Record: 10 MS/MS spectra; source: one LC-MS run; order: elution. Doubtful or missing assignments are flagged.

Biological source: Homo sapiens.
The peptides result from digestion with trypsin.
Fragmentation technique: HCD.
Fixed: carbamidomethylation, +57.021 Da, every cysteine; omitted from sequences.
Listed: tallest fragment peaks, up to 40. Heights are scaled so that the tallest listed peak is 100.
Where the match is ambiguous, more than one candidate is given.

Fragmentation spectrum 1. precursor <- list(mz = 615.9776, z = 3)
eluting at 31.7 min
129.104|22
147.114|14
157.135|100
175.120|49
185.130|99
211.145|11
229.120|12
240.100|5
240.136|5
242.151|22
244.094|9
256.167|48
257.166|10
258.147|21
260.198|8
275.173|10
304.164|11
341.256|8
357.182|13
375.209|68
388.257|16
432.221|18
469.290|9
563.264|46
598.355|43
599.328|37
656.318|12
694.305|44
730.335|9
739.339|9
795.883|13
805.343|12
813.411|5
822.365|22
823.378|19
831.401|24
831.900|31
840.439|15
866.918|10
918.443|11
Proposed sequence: LAAIQRQNEQMMQER (prob. 0.99)
Calculated monoisotopic mass: 1844.8985 Da
Protein's organism: Homo sapiens
Annotation: 157.135 [a_2], 185.130 [b_2], 175.120 [y_1], 256.167 [b_3], 563.264 [y_4], 694.305 [y_5], 831.900 [y_13^2 isotope], 831.401 [y_13^2], 242.151 [int IQ], 822.365 [y_6], 432.221 [y_3], 795.883 [y_12^2], 805.343 [y_6-NH3], 304.164 [y_2], 866.918 [y_14^2], 730.335 [y_11-H2O^2], 244.094 [int NE], 739.339 [y_11^2], 469.290 [int AIQR]

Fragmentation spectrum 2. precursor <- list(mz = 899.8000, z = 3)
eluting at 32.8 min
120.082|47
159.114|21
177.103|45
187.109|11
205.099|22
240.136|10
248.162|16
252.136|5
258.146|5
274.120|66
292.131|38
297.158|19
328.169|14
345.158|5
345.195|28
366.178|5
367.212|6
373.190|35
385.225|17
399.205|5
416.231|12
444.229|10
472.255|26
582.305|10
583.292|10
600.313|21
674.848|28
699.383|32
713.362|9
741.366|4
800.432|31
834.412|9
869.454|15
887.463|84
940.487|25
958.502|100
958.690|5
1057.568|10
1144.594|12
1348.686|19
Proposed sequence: SYLMN[Deamidated]KLAGKNKGFSVASTVQSHTK (prob. 0.65) / SYLMNKLAGKN[Deamidated]KGFSVASTVQSHTK (prob. 0.20) / SYLMNKLAGKNKGFSVASTVQSHTK at M+1 (prob. 0.05)
Protein's organism: Homo sapiens
Annotation (first sequence): 958.502 [y_9], 887.463 [y_8], 274.120 [int GFS-H2O], 120.082 [imm. F], 177.103 [int GF-CO], 292.131 [int GFS], 699.383 [y_6], 800.432 [y_7], 674.848 [y_13^2], 472.255 [y_4], 940.487 [y_9-H2O], 205.099 [int GF], 159.114 [int SV-CO], 600.313 [y_5], 1348.686 [y_13], 385.225 [y_3], 248.162 [y_2], 869.454 [y_8-H2O], 1144.594 [y_11], 187.109 [int SV], 240.136 [int SVA-H2O], 444.229 [y_8^2], 583.292 [y_5-NH3], 1057.568 [y_10], 582.305 [y_5-H2O], 834.412 [b_7-NH3], 367.212 [y_3-H2O], 258.146 [int SVA]

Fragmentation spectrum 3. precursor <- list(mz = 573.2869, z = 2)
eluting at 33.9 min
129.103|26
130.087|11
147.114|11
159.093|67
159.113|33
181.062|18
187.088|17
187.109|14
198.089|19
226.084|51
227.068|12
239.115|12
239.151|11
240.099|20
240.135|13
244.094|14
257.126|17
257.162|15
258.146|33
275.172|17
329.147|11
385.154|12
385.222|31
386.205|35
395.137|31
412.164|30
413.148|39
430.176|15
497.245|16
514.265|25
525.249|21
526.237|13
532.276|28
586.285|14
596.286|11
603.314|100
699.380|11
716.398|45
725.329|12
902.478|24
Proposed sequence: QN[Deamidated]WLAEQQK (prob. 0.60) / Q[Deamidated]NWLAEQQK (prob. 0.40)
Localization is not certain.
Protein's organism: Homo sapiens
Annotation (first sequence): 603.314 [y_5], 159.093 [imm. W], 226.084 [b_2-H2O], 716.398 [y_6], 413.148 [b_3-NH3], 386.205 [y_3-NH3], 258.146 [y_2-NH3], 385.222 [y_3-H2O], 412.164 [b_3-H2O], 532.276 [y_4], 129.103 [y_1-H2O], 514.265 [y_4-H2O], 902.478 [y_7], 525.249 [b_4-H2O], 275.172 [y_2], 257.126 [int QQ], 257.162 [y_2-H2O], 430.176 [b_3], 244.094 [b_2], 586.285 [y_5-NH3], 526.237 [b_4-NH3], 725.329 [b_6-H2O], 227.068 [b_2-NH3], 329.147 [int AEQ], 147.114 [y_1], 130.087 [y_1-NH3], 596.286 [b_5-H2O]

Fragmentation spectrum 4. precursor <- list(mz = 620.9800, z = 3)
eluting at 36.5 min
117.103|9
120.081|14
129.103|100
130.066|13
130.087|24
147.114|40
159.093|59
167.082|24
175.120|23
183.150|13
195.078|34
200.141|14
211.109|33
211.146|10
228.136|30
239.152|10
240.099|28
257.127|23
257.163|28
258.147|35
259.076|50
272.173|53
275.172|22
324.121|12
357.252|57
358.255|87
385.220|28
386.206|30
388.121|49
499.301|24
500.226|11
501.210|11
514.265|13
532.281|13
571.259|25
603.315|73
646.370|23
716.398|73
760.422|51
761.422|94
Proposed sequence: QM[Oxidation]EIAKQNWLAEQQK (prob. 0.90)
Calculated monoisotopic mass: 1859.9200 Da
Protein's organism: Homo sapiens
Annotation: 129.103 [y_1-H2O], 716.398 [y_6], 603.315 [y_5], 159.093 [imm. W], 259.076 [b_2-NH3], 388.121 [b_3-NH3], 147.114 [y_1], 258.147 [y_2-NH3], 386.206 [y_3-NH3], 385.220 [y_3-H2O], 257.163 [y_2-H2O], 571.259 [b_5-H2O], 130.087 [y_1-NH3], 275.172 [y_2], 532.281 [y_4], 514.265 [y_4-H2O], 501.210 [b_4-NH3], 500.226 [b_4-H2O]

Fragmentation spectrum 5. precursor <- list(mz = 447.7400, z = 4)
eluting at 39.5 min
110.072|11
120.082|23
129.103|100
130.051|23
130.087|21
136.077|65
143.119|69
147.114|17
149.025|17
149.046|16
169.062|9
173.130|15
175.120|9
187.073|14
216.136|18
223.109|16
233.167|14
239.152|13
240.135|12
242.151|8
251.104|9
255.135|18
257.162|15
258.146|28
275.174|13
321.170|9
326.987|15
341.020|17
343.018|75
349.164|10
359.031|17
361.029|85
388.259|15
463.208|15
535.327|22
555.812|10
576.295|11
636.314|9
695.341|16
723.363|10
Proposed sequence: Q[Deamidated]GIYSKPGGHNLFIQK (prob. 0.85)
Calculated monoisotopic mass: 1786.9366 Da
Protein's organism: Homo sapiens
Annotation: 129.103 [y_1-H2O], 136.077 [imm. Y], 258.146 [y_2-NH3], 120.082 [imm. F], 535.327 [y_4], 130.087 [y_1-NH3], 147.114 [y_1], 257.162 [y_2-H2O], 388.259 [y_3], 463.208 [int PGGHN], 187.073 [b_2], 275.174 [y_2], 576.295 [int PGGHNL], 110.072 [imm. H], 555.812 [y_10^2], 349.164 [int PGGH], 169.062 [b_2-H2O]

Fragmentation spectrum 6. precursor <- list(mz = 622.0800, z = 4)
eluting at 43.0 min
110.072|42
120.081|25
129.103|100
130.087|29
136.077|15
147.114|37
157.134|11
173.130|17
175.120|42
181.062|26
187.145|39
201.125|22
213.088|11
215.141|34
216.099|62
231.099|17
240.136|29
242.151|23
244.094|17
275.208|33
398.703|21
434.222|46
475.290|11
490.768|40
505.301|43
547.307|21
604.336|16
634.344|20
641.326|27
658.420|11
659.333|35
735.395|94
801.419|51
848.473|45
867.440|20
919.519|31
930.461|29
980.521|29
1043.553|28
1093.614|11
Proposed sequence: [Acetyl]-SKESVSHAILQTDQALTETEKK (prob. 0.90)
Calculated monoisotopic mass: 2484.2708 Da
Protein's organism: Homo sapiens
Annotation: 129.103 [y_1-H2O], 735.395 [y_6], 848.473 [y_7], 505.301 [y_4], 110.072 [imm. H], 147.114 [y_1], 275.208 [y_2], 919.519 [y_8], 240.136 [b_2-H2O], 130.087 [y_1-NH3], 634.344 [y_5], 867.440 [b_16-NH3^2]

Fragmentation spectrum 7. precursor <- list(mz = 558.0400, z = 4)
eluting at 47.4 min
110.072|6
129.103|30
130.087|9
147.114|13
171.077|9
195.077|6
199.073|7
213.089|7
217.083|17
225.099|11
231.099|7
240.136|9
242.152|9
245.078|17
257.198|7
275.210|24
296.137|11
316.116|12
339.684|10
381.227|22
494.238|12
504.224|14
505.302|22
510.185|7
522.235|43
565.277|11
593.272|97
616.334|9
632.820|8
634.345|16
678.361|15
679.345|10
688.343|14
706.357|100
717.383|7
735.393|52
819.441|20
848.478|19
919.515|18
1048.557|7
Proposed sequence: ESVSHAILQTDQ[Deamidated]ALTETEKK (prob. 0.98)
Calculated monoisotopic mass: 2228.1172 Da
Protein's organism: Homo sapiens
Annotation: 706.357 [b_7-H2O], 593.272 [b_6-H2O], 735.393 [y_6], 522.235 [b_5-H2O], 129.103 [y_1-H2O], 275.210 [y_2], 505.302 [y_4], 819.441 [b_8-H2O], 848.478 [y_7], 919.515 [y_8], 217.083 [b_2], 245.078 [int DQ[Deamidated]], 634.345 [y_5], 688.343 [y_12-NH3^2], 147.114 [y_1], 316.116 [int DQ[Deamidated]A], 225.099 [int SH], 296.137 [int SHA], 130.087 [y_1-NH3], 242.152 [int LQ], 616.334 [y_5-H2O], 632.820 [y_11^2], 199.073 [b_2-H2O], 231.099 [int TE], 213.089 [int TE-H2O], 257.198 [y_2-H2O], 1048.557 [y_9], 717.383 [y_6-H2O], 110.072 [imm. H]

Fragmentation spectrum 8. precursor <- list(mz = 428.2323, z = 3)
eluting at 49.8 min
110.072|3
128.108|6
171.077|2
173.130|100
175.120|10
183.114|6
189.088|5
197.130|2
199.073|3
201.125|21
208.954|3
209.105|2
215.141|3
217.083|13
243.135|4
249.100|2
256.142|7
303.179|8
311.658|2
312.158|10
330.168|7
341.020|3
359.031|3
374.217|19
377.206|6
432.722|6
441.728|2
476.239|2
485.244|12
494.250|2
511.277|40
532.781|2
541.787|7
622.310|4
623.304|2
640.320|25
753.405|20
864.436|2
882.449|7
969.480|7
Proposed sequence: SLLSELQ[Deamidated]HAQR (prob. 0.99)
Calculated monoisotopic mass: 1281.6677 Da
Protein's organism: Homo sapiens
Annotation: 173.130 [a_2], 511.277 [y_4], 640.320 [y_5], 201.125 [b_2], 753.405 [y_6], 374.217 [y_3], 217.083 [int SE], 485.244 [y_8^2], 312.158 [int LSE-H2O], 175.120 [y_1], 303.179 [y_2], 330.168 [int LSE], 882.449 [y_7], 969.480 [y_8], 256.142 [y_4^2], 541.787 [y_9^2], 377.206 [y_6^2], 432.722 [y_7-H2O^2], 183.114 [b_2-H2O], 189.088 [int SE-CO], 243.135 [int EL], 110.072 [imm. H], 215.141 [int EL-CO], 199.073 [int SE-H2O], 494.250 [y_4-NH3], 441.728 [y_7^2], 476.239 [y_8-H2O^2], 209.105 [int HA], 864.436 [y_7-H2O], 532.781 [y_9-H2O^2]

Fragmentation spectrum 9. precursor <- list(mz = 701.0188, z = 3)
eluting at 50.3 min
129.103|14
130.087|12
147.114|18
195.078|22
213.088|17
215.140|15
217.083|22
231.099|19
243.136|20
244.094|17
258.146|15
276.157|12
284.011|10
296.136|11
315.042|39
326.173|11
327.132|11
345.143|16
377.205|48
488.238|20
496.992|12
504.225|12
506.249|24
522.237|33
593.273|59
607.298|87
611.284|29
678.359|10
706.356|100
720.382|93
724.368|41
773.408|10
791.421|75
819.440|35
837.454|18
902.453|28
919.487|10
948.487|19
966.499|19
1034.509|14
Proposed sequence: ESVSHAILQ[Deamidated]TDQALTETEK (prob. 0.99)
Calculated monoisotopic mass: 2100.0223 Da
Protein's organism: Homo sapiens
Annotation: 706.356 [b_7-H2O], 720.382 [y_6], 607.298 [y_5], 791.421 [y_7], 593.273 [b_6-H2O], 377.205 [y_3], 724.368 [b_7], 819.440 [b_8-H2O], 522.237 [b_5-H2O], 611.284 [b_6], 902.453 [y_8-NH3], 506.249 [y_4], 217.083 [b_2], 243.136 [int LQ[Deamidated]], 488.238 [y_4-H2O], 966.499 [b_9], 948.487 [b_9-H2O], 231.099 [int Q[Deamidated]T], 837.454 [b_8], 147.114 [y_1], 244.094 [int DQ], 213.088 [int Q[Deamidated]T-H2O], 345.143 [int TDQ], 215.140 [int LT], 258.146 [y_2-H2O], 1034.509 [y_9], 129.103 [y_1-H2O], 276.157 [y_2], 130.087 [y_1-NH3], 296.136 [int SHA], 327.132 [int TDQ-H2O], 919.487 [y_8], 773.408 [y_7-H2O]

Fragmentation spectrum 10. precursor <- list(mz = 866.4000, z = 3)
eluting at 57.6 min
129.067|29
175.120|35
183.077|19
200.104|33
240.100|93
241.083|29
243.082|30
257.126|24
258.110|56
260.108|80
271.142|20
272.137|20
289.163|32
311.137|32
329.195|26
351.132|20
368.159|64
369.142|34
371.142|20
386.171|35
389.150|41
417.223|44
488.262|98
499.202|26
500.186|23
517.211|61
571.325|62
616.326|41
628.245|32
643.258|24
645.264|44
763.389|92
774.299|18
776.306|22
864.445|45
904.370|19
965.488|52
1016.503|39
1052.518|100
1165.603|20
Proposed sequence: MQEQQMQEQ[Deamidated]AAQLSTTFQAQNR (prob. 0.45) / MQEQQMQEQAAQ[Deamidated]LSTTFQAQNR (prob. 0.45)
Localization is not certain.
Protein's organism: Homo sapiens
Annotation (first sequence): 1052.518 [y_9], 488.262 [y_4], 240.100 [int QE-H2O], 763.389 [y_6], 260.108 [b_2], 368.159 [int QEQ-H2O], 517.211 [b_4], 258.110 [int QE], 965.488 [y_8], 864.445 [y_7], 417.223 [y_3], 645.264 [b_5], 389.150 [b_3], 616.326 [y_5], 386.171 [int QEQ], 175.120 [y_1], 200.104 [int AQ], 289.163 [y_2], 628.245 [b_5-NH3], 243.082 [b_2-NH3], 499.202 [b_4-H2O], 257.126 [int QQ], 500.186 [b_4-NH3], 776.306 [b_6], 272.137 [y_2-NH3], 1165.603 [y_10], 271.142 [int AAQ], 371.142 [b_3-H2O], 904.370 [b_7]